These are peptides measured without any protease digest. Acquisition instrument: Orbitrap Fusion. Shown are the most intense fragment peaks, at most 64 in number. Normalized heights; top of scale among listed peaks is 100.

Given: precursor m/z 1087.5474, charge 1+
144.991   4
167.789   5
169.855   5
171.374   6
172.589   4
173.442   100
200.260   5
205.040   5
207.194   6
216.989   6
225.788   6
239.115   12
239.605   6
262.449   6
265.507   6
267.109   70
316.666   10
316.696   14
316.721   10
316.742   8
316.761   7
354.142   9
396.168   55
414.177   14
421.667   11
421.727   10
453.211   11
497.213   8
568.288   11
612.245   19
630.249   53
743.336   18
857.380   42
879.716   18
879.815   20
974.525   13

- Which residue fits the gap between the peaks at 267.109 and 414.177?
  Difference 147.068, in line with phenylalanine (F) (residue mass 147.068).

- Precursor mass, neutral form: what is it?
  With 1.00728 as the proton mass, (m/z − 1.00728) × 1 = 1086.540 Da.

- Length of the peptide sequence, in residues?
  Length: 9 residues.

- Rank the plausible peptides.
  {"HEFTDLNLV": "99%"}

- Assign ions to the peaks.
  a(2) at 239.115; b(2) at 267.109; b(3) at 414.177; b(4)-H2O at 497.213; b(5)-H2O at 612.245; b(5) at 630.249; b(6) at 743.336; b(7) at 857.380

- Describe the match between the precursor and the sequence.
  Error in ppm: +5.1 (calculated m/z 1087.5419).

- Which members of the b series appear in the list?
  b2, b3, b5, b6 and b7.

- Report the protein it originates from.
  Cytohesin-1 (CYTH1, Q15438), residues 134 to 142 (not unique: other genes encoding it, 1).

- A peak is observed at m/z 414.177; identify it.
  m/z 414.177: b(3), the first 3 residues (HEF), charge 1+.